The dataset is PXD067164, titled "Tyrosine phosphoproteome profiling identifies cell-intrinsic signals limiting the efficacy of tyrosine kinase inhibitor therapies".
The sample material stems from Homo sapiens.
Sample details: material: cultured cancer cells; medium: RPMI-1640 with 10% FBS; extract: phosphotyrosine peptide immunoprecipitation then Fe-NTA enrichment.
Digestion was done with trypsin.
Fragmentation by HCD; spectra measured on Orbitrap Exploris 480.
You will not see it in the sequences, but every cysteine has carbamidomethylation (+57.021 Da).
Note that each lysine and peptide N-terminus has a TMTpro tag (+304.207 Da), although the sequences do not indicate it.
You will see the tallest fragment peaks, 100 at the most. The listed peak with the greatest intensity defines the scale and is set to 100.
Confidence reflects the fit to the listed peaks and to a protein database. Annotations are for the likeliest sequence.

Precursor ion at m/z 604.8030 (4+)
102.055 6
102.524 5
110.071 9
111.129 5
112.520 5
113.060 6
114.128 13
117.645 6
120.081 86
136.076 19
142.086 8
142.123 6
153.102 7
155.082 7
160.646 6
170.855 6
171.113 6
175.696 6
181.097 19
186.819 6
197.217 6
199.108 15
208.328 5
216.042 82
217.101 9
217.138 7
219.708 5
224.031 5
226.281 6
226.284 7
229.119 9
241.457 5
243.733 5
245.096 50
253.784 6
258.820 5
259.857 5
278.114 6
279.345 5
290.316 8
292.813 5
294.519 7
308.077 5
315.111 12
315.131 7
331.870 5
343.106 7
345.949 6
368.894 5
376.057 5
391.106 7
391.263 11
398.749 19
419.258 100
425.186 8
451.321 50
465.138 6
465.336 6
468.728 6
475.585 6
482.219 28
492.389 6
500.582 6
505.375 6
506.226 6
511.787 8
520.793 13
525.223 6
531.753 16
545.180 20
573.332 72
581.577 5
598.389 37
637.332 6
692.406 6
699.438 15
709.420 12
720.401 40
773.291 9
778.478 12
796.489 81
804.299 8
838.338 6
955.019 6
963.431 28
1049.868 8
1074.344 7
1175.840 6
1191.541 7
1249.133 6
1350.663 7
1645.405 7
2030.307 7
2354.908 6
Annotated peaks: 419.26 b1 | 120.08 imm F | 216.04 imm Y(ph) | 796.49 y4 | 573.33 b3 | 451.32 y1 | 245.10 internal PM[+15.9949] | 720.40 b4 | 598.39 y2 | 963.43 b5 | 545.18 internal PGFY[+79.9663] | 181.10 internal PT-H2O | 136.08 imm Y | 398.75 y4²⁺ | 699.44 y3 | 199.11 internal PT | 520.79 y6²⁺ | 315.11 internal Y[+79.9663]V-CO | 778.48 y4-H2O | 391.26 a1 | 229.12 internal VE | 217.10 internal PM[+15.9949]-CO | 773.29 internal PGFY[+79.9663]VE | 511.79 y6-H2O²⁺ | 315.13 internal EAN | 391.11 internal FY[+79.9663] | 155.08 internal PG | 343.11 internal Y[+79.9663]V | 1191.54 b7 | 692.41 a4 | 102.06 imm E | 171.11 internal PT-CO
Suggested sequence: NPGFY[+79.9663]VEANPM[+15.9949]PTFK (confidence 99%)
Mods: phosphorylation on Y5 and oxidation on M11
Chemical formula: C96[13C]14H165N20[15N]4O32PS
Calculated monoisotopic mass: 2415.1831 Da
Mass error: -0.1 ppm
Share of listed intensity explained: 68%
Cleavages seen: 10 of 14
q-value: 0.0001
From protein: 1-phosphatidylinositol 4,5-bisphosphate phosphodiesterase gamma-1 (PLCG1, P19174)
Location: 779-793
Taxon: Homo sapiens